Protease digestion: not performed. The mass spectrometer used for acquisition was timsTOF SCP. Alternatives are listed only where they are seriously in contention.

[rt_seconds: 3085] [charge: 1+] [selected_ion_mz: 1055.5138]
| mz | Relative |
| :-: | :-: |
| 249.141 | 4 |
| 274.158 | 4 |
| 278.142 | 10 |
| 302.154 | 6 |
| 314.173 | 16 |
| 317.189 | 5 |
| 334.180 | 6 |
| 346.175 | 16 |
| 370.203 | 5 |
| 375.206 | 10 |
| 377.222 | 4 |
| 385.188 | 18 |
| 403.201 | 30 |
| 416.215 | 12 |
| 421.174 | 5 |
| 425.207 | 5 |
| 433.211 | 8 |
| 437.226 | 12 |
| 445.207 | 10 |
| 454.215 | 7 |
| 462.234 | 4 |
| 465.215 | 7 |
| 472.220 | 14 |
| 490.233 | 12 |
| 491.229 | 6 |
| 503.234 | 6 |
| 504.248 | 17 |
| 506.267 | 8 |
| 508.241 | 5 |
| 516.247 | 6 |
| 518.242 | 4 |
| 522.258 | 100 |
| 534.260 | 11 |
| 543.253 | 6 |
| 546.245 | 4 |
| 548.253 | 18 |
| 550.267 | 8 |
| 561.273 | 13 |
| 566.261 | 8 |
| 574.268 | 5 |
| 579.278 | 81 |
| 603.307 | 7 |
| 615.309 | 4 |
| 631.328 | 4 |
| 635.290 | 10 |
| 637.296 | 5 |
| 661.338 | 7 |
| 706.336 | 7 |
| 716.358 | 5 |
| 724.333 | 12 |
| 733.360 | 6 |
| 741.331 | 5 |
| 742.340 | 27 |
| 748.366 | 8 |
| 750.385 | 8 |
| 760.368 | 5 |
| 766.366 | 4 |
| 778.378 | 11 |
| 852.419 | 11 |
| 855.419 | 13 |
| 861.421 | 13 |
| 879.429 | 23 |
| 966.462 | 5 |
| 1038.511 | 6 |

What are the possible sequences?
1) AELYGPFTSA (99%)

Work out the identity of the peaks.
- y3, 278.142
- internal GPF, 302.154
- b3, 314.173
- internal LYG, 334.180
- internal PFT, 346.175
- internal GPFT, 403.201
- y4, 425.207
- internal PFTS, 433.211
- internal YGPF, 465.215
- y5-H2O, 504.248
- a5, 506.267
- b5-H2O, 516.247
- y5, 522.258
- b5, 534.260
- y6-H2O, 561.273
- y6, 579.278
- b6, 631.328
- y7-H2O, 724.333
- y7, 742.340
- a7, 750.385
- b7-H2O, 760.368
- b7, 778.378
- y8, 855.419
- b8-H2O, 861.421
- b8, 879.429
- b9, 966.462

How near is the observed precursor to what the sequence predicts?
Expected m/z 1055.5044; deviation +8.9 ppm.

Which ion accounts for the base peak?
The peak at m/z 522.258 is assigned to y5, which represents the last 5 residues (PFTSA), charge 1+.

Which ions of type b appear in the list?
b3, b5, b6, b7, b8 and b9.